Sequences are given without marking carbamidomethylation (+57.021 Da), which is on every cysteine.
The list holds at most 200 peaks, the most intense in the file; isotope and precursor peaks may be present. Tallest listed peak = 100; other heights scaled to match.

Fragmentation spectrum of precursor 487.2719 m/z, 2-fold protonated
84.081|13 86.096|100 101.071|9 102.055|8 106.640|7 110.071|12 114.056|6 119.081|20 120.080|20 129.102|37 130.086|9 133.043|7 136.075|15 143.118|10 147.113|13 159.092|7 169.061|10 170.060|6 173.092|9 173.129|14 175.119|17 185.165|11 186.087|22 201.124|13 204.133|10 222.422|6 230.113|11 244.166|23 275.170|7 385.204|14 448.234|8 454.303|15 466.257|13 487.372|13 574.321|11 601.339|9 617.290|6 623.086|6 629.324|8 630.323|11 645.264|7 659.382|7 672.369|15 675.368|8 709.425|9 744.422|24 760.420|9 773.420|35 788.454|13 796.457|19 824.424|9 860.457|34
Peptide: ISTAM(+15.99)PIPK
Assignment confidence: near certain, 99%
Modifications: oxidation on M5
Error: -2.2 ppm
Matched intensity: 48%
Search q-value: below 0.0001
Protein match: 60S ribosomal protein L13 (RPL13, A0A125YII1)
Position in protein: 298-306
Measured neutral mass: 972.529 Da
Order not fixed by the main ion series: P6-I7
Assigned peaks:
imm. K-NH3	84.081
imm. L/I	86.096
y1-H2O	129.102
y1-NH3	130.086
y1	147.113
a2	173.129
b2	201.124
y2	244.166
y4	454.303
y5	601.339
y6	672.369
y7-CH4SO	709.425
y7	773.420
y8-CH4SO	796.457
y8	860.457

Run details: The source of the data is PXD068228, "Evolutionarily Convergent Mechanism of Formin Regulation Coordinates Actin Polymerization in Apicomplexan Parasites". The material is from Toxoplasma gondii ME49. Experimental condition: strain: ME49; extract: in-gel tryptic digest. Proteins were subjected to digestion with trypsin. Instrument of acquisition: Orbitrap Eclipse.